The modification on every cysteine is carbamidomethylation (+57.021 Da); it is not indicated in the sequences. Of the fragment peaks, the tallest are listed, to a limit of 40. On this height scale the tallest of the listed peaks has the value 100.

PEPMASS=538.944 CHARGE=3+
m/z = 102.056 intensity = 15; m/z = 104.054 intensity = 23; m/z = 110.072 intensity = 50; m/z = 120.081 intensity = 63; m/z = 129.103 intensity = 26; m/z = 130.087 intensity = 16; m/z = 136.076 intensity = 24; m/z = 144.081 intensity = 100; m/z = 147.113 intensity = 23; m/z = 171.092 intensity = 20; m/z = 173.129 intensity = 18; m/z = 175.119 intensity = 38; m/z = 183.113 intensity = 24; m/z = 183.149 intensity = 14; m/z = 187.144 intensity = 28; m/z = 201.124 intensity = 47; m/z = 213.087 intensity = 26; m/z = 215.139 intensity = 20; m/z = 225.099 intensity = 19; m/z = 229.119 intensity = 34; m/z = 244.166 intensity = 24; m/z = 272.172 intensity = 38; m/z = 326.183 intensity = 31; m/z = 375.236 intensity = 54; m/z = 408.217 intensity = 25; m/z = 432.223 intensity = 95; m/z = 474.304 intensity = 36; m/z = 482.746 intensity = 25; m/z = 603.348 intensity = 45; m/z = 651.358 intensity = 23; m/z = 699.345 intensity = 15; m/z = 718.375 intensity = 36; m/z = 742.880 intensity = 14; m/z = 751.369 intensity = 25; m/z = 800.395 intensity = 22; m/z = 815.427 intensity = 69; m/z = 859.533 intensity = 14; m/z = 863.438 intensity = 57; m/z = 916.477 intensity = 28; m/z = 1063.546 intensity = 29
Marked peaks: 102.056 imm. E | 110.072 imm. H | 120.081 imm. F | 175.119 y1 | 201.124 a2 | 213.087 PD internal | 225.099 SH internal | 229.119 b2 | 375.236 y3 | 408.217 y7++ | 474.304 y4 | 603.348 y5 | 699.345 b6 | 718.375 y6 | 751.369 y13++ | 800.395 b7 | 815.427 y7 | 916.477 y8 | 1063.546 y9
Best match: LDVSHFTPDEVTVR - near certain, 99%
Molecular formula: C71H111N19O24; Calculated mass: 1613.8049 Da; Matched intensity: 51%; Backbone bonds with an ion: 10 of 13; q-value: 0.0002; From protein: Heat shock protein beta-2 (HSPB2, Q16082); Protein positions: 78-91; Specificity: one end was not made by the enzyme; Stretches of unproven order: V3-H5, T12-V13

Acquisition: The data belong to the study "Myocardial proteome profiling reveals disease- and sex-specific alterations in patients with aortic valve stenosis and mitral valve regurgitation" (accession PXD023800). Taxon: Homo sapiens. Sample details: run type: pooled QC; method: Q Exactive HF-X, label-free data-dependent acquisition, unfractionated. The sample was digested using trypsin. Fragmentation was carried out by HCD.